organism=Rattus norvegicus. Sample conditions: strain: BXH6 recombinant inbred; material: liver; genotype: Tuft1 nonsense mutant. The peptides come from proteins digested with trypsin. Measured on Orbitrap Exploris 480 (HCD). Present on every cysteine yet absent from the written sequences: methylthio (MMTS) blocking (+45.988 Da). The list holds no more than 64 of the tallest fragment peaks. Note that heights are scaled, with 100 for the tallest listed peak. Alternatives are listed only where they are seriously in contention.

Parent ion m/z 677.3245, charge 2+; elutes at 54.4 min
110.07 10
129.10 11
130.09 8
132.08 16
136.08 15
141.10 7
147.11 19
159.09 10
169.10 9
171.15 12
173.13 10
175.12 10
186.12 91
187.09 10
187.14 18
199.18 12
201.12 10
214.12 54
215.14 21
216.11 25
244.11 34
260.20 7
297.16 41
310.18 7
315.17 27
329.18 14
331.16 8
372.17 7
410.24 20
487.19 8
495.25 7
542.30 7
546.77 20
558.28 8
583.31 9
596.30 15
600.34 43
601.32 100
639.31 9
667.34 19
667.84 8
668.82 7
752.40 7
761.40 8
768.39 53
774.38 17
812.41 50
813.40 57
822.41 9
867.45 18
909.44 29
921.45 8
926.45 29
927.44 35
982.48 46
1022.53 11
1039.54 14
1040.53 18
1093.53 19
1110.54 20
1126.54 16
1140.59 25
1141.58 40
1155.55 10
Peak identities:
| m/z | ion |
|---|---|
| 147.11 | y1 +K |
| 310.18 | y2 +Y |
| 495.25 | y4 +NA |
| 596.30 | y5 +T |
| 667.34 | y6 +A |
| 768.39 | y7 +T |
| 867.45 | y8 +V |
| 982.48 | y9 +D |
| 1110.54 | y10 +Q |
| 372.17 | b3 +GWQ |
| 487.19 | b4 +D |
| 129.10 | y1-H2O |
| 130.09 | y1-NH3 |
| 546.77 | y10-H2O(2+) |
| 216.11 | a2 |
| 136.08 | Imm-Y |
| 159.09 | Imm-W |
Peptide: GWQDVTATNAYK
Reliability: 0.99
Elemental formula: C60H88N16O20; Theoretical neutral mass: 1352.6361 Da; Precursor mass error: -1.2 ppm; Intensity explained: 23%; Bonds covered: 9 of 11; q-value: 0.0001; From protein: Tumor protein D52 (Tpd52, A0ABK0LBP7); Species: Rattus norvegicus